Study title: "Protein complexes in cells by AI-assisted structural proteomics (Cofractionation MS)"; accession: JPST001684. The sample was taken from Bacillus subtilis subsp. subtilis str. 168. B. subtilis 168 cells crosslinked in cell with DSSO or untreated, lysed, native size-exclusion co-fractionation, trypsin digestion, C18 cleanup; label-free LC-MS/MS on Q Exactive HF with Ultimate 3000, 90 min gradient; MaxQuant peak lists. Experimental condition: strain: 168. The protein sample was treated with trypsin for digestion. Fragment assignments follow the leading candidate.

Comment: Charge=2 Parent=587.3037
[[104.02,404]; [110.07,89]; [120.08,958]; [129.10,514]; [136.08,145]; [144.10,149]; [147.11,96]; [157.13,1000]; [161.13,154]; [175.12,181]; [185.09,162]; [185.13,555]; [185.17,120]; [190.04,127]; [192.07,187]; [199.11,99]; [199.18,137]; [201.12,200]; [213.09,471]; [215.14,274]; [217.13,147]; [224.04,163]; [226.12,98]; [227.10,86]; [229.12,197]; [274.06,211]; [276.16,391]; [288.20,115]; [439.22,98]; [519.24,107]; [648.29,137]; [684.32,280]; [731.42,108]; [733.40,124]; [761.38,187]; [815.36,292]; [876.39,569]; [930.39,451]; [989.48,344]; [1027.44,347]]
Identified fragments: no assignments
Candidate peptides: unknown
Neutral mass: 1172.593 Da